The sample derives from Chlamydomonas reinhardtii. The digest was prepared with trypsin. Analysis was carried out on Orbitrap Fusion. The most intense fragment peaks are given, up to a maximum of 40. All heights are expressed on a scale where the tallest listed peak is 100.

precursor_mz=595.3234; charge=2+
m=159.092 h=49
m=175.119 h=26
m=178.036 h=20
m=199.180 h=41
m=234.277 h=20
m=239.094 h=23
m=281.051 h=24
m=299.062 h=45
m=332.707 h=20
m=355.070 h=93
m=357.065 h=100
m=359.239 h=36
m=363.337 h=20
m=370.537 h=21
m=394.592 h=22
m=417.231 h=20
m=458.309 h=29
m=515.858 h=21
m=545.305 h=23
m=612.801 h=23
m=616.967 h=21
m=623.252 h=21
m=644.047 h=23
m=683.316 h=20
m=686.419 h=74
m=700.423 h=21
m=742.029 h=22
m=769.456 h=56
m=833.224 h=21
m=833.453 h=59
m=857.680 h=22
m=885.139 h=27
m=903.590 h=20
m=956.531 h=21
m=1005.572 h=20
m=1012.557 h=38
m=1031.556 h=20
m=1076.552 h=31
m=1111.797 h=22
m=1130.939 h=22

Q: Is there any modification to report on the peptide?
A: Yes. Modification entry: oxidation on M4.

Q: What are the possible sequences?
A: IGWM[Oxidation]DIVALR
Probability correct: 99%

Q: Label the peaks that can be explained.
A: y1 +R = 175.119, y3 +AL = 359.239, y4 +V = 458.309, y6 +DI = 686.419, y7 +M[Oxidation] = 833.453, y7 2+ = 417.231, y9 +GW = 1076.552, y7-CH4SO = 769.456, y9-CH4SO = 1012.557, W immonium = 159.092